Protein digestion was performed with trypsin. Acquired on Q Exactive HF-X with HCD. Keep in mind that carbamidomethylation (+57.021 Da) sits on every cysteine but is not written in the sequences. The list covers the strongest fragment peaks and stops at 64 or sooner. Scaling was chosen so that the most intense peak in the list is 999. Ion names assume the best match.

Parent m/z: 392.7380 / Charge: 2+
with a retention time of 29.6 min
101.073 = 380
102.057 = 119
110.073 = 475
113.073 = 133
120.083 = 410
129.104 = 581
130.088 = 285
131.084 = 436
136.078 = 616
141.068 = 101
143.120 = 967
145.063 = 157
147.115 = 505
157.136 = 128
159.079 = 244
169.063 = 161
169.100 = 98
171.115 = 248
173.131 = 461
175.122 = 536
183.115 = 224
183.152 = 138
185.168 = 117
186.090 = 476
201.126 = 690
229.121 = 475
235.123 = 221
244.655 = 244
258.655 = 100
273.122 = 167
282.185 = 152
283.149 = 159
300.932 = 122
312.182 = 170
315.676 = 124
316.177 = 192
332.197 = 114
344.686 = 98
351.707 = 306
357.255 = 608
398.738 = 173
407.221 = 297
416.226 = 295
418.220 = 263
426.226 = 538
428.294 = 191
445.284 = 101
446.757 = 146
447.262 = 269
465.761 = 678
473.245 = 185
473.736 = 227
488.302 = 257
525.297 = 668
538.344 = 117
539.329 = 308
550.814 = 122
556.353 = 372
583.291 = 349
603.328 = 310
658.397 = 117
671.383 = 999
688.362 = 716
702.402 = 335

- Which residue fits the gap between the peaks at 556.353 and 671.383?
  A gap of 115.030 fits aspartate (D), residue mass 115.027.

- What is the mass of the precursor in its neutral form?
  783.461 Da [(m/z − 1.00728) × 2].

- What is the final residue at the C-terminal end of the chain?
  K, lysine.

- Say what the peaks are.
  101.07 = imm Q; 129.10 = y1-18; 130.09 = y1-17; 147.12 = y1; 201.13 = a2; 229.12 = b2; 282.19 = int(API); 357.26 = y3; 428.29 = y4; 539.33 = y5-17; 556.35 = y5; 671.38 = y6

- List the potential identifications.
  LDQAPIK
Confidence in the match: 0.99
Next best: none found

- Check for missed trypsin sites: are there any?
  Zero.

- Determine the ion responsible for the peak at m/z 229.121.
  The ion at m/z 229.121 is b2, corresponding to the first 2 residues (LD), charge 1+.